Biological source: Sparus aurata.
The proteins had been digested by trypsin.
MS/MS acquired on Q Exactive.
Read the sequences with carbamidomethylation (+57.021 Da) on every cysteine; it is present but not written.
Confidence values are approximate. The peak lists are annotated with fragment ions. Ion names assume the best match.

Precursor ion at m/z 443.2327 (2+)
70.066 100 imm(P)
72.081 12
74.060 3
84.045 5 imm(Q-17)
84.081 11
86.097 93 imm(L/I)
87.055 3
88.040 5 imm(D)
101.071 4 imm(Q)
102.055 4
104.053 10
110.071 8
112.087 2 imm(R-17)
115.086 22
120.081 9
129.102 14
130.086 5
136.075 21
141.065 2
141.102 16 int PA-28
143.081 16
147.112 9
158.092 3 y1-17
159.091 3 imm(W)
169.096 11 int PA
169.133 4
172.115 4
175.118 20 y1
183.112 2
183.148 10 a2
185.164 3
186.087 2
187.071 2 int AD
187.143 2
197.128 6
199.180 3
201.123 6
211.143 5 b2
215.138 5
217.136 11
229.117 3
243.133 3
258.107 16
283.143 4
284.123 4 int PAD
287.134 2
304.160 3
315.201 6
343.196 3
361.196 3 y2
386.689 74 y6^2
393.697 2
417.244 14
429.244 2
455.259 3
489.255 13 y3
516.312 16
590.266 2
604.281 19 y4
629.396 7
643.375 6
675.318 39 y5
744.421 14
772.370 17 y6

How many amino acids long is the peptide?
The peptide has 7 residues.

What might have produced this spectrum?
LPADQWR 99%

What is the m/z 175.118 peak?
The ion at m/z 175.118 is y1, corresponding to the last residue (R), charge 1+.

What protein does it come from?
Ig-like domain-containing protein (A0A671TI55), residues 224 to 230 (not unique: other genes encoding it, 45).

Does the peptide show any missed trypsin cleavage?
Missed cleavages: none.